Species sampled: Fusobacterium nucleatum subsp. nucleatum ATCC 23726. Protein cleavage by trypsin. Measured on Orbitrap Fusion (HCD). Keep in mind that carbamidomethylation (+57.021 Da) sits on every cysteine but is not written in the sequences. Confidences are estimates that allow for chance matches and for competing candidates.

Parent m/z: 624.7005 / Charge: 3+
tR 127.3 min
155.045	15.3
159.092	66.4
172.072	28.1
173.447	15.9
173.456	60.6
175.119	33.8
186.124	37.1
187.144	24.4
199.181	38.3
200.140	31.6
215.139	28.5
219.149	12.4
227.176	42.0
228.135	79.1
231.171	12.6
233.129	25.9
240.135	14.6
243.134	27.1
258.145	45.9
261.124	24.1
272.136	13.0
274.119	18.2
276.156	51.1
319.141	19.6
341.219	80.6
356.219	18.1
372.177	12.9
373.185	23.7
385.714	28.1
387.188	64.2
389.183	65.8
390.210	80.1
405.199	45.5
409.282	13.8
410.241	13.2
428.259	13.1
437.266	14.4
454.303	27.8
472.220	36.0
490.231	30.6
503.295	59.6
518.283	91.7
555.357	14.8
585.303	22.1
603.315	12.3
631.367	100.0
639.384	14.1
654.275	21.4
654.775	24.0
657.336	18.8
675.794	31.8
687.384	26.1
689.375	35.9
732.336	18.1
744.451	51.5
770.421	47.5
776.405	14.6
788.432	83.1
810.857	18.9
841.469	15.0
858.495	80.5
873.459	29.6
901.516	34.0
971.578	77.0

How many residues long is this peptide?
16 residues in total.

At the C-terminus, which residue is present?
K = lysine.

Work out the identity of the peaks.
276.156 y2+ +EK | 405.199 y3+ +E | 518.283 y4+ +L | 631.367 y5+ +L | 744.451 y6+ +I | 858.495 y7+ +N | 971.578 y8+ +L | 687.384 b6+ | 788.432 b7+ +T | 901.516 b8+ +I | 258.145 y2-H2O+ | 387.188 y3-H2O+ | 841.469 y7-NH3+ | 770.421 b7-H2O+ | 385.714 b7-H2O++ | 341.219 ILN internal | 356.219 LLE internal | 372.177 LEE internal | 389.183 PYQ internal | 454.303 ILNI internal | 490.231 PYQT internal | 603.315 PYQTI internal

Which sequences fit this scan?
IGKPYQTILNILLEEK
Certainty: 99%
Alternatives: none

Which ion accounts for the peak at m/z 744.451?
You are looking at y6+ at m/z 744.451, which corresponds to the last 6 residues (ILLEEK), charge 1+.

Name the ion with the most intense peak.
m/z 631.367, ion y5+, the last 5 residues (LLEEK), charge 1+.

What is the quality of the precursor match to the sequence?
The m/z calculates to 624.6995, so the error is +1.5 ppm.